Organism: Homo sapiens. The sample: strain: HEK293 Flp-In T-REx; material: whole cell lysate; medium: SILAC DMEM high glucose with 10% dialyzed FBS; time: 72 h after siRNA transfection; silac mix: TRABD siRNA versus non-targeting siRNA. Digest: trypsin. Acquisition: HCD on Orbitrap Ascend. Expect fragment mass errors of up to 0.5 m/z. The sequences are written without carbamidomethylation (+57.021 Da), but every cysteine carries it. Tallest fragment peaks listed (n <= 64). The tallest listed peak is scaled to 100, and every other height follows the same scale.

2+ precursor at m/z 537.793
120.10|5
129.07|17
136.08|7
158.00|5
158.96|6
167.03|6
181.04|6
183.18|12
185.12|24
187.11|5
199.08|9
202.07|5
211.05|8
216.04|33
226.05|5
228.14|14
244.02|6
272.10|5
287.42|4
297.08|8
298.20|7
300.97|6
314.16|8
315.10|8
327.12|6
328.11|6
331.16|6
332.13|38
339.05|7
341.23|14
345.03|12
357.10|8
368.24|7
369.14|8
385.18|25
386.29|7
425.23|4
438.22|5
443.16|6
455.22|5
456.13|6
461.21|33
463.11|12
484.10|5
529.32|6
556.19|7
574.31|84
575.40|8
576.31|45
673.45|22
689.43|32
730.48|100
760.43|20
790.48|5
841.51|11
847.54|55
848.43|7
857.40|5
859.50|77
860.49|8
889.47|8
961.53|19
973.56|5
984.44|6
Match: LNSAIIYDR[Label:13C(6)15N(4)] - firm
Formula: C41[13C]6H77N9[15N]4O15
Calculated monoisotopic mass: 1073.5745 Da
Source protein: Ribonucleoside-diphosphate reductase large subunit (RRM1, P23921)
Protein positions: 131-139
Observed mass: 1073.571 Da
Fragment assignments: 136.08 -> Y immonium | 167.03 -> y1-H2O | 185.12 -> y1 | 211.05 -> b2-NH3 | 228.14 -> b2 | 297.08 -> b3-H2O | 315.10 -> b3 | 368.24 -> b4-H2O | 369.14 -> b4-NH3 | 463.11 -> y3 | 576.31 -> y4 | 689.43 -> y5 | 760.43 -> y6 | 847.54 -> y7 | 848.43 -> y7 13C | 961.53 -> y8